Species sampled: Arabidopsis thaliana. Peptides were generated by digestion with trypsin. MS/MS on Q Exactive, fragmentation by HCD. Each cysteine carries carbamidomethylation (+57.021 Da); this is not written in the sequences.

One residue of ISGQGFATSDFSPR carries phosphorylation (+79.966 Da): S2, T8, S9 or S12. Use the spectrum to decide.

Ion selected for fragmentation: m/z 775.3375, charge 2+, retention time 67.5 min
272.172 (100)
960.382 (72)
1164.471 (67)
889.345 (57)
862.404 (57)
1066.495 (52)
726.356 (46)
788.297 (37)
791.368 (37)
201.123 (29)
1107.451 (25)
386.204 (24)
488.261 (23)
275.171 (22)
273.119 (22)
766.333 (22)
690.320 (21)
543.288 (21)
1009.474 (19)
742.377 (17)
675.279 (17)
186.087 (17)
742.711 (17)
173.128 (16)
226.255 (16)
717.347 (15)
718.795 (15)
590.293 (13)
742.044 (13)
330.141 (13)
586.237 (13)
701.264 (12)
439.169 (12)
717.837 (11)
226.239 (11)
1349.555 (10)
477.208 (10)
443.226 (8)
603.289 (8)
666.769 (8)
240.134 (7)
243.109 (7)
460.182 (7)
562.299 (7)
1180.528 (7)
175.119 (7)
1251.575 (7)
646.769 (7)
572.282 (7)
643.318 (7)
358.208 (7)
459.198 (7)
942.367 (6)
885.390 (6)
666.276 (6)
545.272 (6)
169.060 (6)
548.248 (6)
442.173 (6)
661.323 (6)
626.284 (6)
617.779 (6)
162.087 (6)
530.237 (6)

The fragment evidence, y3+ at 439.169, y4+ at 586.237 and y5+ at 701.264, agrees with S12 but not with S9. The signal assigned to y4+ at 586.237, y5+ at 701.264 and y6+ at 788.297 is compatible with S12 and not with T8. ion(s): y7+ at 889.345, y8+ at 960.382 and y10+ at 1164.471 | fits: S12 | does not fit: S2. ISGQGFATSDFS[Phospho]PR, modified at S12.

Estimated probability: 99%
Ions assigned:
m/z 173.128: a2+
m/z 175.119: y1+
m/z 186.087: internal GQ
m/z 201.123: b2+
m/z 240.134: b3-H2O+
m/z 243.109: internal GQG
m/z 272.172: y2+
m/z 273.119: internal SGQ
m/z 330.141: internal SGQG
m/z 358.208: a4+
m/z 386.204: b4+
m/z 439.169: y3+
m/z 443.226: b5+
m/z 488.261: y4-H3PO4+
m/z 562.299: a6+
m/z 572.282: b6-H2O+
m/z 586.237: y4+
m/z 590.293: b6+
m/z 603.289: y5-H3PO4+
m/z 643.318: b7-H2O+
m/z 646.769: y11++
m/z 666.276: y12-H2O++
m/z 666.769: y12-NH3++
m/z 675.279: y12++
m/z 690.320: y6-H3PO4+
m/z 701.264: y5+
m/z 718.795: y13++
m/z 726.356: precursor-H3PO4++
m/z 766.333: precursor-H2O++
m/z 788.297: y6+
m/z 791.368: y7-H3PO4+
m/z 862.404: y8-H3PO4+
m/z 889.345: y7+
m/z 942.367: y8-H2O+
m/z 960.382: y8+
m/z 1009.474: y9-H3PO4+
m/z 1066.495: y10-H3PO4+
m/z 1107.451: y9+
m/z 1164.471: y10+
m/z 1180.528: b12-H3PO4+
m/z 1251.575: y12-H3PO4+
m/z 1349.555: y12+